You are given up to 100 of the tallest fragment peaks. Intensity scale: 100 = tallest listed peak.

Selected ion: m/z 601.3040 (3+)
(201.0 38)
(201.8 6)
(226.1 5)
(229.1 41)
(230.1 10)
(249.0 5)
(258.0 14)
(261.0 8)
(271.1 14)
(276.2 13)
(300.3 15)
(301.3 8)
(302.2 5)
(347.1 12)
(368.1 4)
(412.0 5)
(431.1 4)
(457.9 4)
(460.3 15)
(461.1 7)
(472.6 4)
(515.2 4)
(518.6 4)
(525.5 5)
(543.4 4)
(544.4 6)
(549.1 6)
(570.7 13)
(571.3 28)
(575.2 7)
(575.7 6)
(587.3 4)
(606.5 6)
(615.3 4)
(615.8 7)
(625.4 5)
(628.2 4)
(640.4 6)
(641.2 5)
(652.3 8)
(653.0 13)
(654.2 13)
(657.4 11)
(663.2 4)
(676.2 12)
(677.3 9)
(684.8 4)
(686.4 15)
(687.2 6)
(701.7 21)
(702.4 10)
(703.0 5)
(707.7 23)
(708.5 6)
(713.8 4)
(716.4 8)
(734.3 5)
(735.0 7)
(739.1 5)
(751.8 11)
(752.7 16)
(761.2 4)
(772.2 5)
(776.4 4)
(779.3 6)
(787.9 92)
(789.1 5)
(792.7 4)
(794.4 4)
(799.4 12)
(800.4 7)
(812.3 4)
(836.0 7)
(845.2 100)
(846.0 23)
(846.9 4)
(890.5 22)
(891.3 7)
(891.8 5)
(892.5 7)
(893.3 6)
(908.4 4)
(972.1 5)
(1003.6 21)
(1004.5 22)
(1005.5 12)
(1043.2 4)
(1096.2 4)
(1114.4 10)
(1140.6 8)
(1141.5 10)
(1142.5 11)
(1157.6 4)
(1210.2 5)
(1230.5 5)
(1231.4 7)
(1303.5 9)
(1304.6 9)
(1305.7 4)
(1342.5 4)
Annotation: 276.2 = y_2 +EK; 347.1 = y_3 +A; 460.3 = y_4 +I; 676.2 = y_6 +TD; 890.5 = y_8 +DV; 1003.6 = y_9 +I; 1140.6 = y_10 +H; 571.3 = y_10^2+; 1303.5 = y_11 +Y; 652.3 = y_11^2+; 716.4 = y_12^2+ +Q; 751.8 = y_13^2+ +A; 787.9 = y_14^2+ +A; 845.2 = y_15^2+ +D; 229.1 = b_2 +LD; 300.3 = b_3 +A; 799.4 = b_7; 201.0 = a_2; 800.4 = b_7 M+1; 891.3 = y_8 M+1
Best hit: LDAAQYHIDVTDIAEK
Match confidence: 99%
Modified residues: none; Chemical formula: C79H124N20O28; Theoretical neutral mass: 1800.8894 Da; Share of listed intensity explained: 45%; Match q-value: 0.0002; Observed mass: 1800.890 Da; Specificity: one end was not made by the enzyme; Stretches of unproven order: D9-V10, T11-D12, E15-K16

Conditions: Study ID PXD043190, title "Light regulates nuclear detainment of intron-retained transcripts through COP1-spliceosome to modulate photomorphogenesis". Source species: Arabidopsis thaliana. Sample conditions: genotype: DCS6 overexpression (YFP tag); treatment: immunoprecipitation bait DCS6 (YFP tag). Protein digestion was performed with trypsin. Spectra were acquired by HCD fragmentation; the instrument was Orbitrap Fusion. The fragment scans are low resolution (about ±0.5 m/z).